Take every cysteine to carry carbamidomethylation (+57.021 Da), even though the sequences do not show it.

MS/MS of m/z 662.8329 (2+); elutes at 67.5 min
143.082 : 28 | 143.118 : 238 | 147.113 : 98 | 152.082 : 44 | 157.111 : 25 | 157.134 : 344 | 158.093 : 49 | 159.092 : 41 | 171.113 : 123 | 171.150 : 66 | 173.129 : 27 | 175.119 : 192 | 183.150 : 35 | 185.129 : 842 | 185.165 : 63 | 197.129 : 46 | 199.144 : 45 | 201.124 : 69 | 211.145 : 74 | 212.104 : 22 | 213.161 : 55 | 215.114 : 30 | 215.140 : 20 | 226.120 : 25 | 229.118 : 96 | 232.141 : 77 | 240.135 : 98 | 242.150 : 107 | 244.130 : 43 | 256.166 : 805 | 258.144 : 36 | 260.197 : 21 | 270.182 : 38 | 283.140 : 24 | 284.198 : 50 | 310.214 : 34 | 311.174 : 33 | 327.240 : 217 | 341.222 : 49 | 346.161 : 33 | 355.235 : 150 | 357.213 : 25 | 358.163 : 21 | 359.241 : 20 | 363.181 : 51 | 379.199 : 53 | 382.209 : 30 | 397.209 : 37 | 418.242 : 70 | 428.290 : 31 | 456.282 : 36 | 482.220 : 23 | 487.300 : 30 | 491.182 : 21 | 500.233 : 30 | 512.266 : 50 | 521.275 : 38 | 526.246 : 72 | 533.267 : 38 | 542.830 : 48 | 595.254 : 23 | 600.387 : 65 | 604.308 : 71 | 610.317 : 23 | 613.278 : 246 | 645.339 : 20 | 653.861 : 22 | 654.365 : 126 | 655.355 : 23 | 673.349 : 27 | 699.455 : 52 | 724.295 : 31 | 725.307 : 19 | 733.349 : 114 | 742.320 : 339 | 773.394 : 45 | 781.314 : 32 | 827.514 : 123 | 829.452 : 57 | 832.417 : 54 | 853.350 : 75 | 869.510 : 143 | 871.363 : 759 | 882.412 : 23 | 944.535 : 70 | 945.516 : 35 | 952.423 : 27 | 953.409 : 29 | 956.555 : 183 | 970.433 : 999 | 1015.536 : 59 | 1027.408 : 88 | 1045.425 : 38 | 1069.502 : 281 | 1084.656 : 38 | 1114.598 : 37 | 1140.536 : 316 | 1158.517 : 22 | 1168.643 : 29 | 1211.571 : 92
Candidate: LAAVVEESYMGR
ID confidence: 0.99
Modifications: none | Formula: C57H93N15O19S | Precursor mass error: +1.5 ppm | Matched intensity: 68% | Bond coverage: 11 of 11 | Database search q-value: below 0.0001 | Source protein: Serpin-6 (100126553, A8IE37) | Location: 287-298 | Organism: Bombyx mori
Peak annotations:
175.12 → y1
232.14 → y2
363.18 → y3
526.25 → y4
613.28 → y5
742.32 → y6
871.36 → y7
970.43 → y8
1069.50 → y9
1140.54 → y10
1211.57 → y11
185.13 → b2
256.17 → b3
355.24 → b4
157.11 → y1-H2O
158.09 → y1-NH3
215.11 → y2-NH3
853.35 → y7-H2O
952.42 → y8-H2O
953.41 → y8-NH3
157.13 → a2
327.24 → a4
143.08 → internal-AA
143.12 → internal-AV-CO
171.11 → internal-AV
171.15 → internal-VV-CO
199.14 → internal-VV
201.12 → internal-VE-CO
229.12 → internal-VE
242.15 → internal-AAV
270.18 → internal-AVV
341.22 → internal-AAVV
358.16 → internal-VEE

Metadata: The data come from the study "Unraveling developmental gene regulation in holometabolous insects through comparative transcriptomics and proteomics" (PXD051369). Source species: Bombyx mori. Conditions of this sample: material: whole animal; time: pupa, day 3 post-pupation; stage: pupa. Protein digestion was performed with trypsin. The peptide ions were fragmented by HCD; the mass spectrometer was Orbitrap Exploris 480.